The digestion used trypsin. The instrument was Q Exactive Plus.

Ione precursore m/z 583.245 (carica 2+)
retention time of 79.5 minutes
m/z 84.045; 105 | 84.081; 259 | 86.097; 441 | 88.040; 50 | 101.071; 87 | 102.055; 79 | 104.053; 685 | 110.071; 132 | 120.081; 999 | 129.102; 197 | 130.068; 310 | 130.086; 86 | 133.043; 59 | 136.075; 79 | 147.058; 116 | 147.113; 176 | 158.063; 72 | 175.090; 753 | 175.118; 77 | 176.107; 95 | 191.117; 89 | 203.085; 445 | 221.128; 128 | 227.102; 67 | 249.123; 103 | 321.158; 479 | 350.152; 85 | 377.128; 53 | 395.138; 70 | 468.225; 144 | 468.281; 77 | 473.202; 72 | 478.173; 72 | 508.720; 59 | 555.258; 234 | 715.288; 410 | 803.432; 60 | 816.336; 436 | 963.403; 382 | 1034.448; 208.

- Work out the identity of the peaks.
  84.081 = immonium K-NH3; 104.053 = immonium M; 120.081 = immonium F; 129.102 = y1-H2O; 130.086 = y1-NH3; 133.043 = immonium C(cam); 147.113 = y1; 175.090 = a2; 203.085 = b2; 221.128 = int FT-CO; 249.123 = int FT; 321.158 = y2; 350.152 = b3; 377.128 = int C[+57.0215]SF-H2O; 395.138 = int C[+57.0215]SF; 468.225 = y3; 473.202 = y7-H2O++; 508.720 = y8-H2O++; 555.258 = y4; 715.288 = y5; 816.336 = y6; 963.403 = y7; 1034.448 = y8

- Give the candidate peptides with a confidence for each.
  MAFTC[+57.0215]SFC[+71.0371]K
Est. probability: 90%
Other candidates: n/a

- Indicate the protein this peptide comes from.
  DBIRD complex subunit ZNF326 (Znf326, O88291), residues 310 to 318; the same sequence is also encoded elsewhere (other genes: 1).

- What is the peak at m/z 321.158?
  At m/z 321.158 the ion is y2, which denotes the last 2 residues (CK), charge 1+.

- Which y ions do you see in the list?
  y1, y2, y3, y4, y5, y6, y7 and y8.

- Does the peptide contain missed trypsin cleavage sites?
  Missed cleavages: none.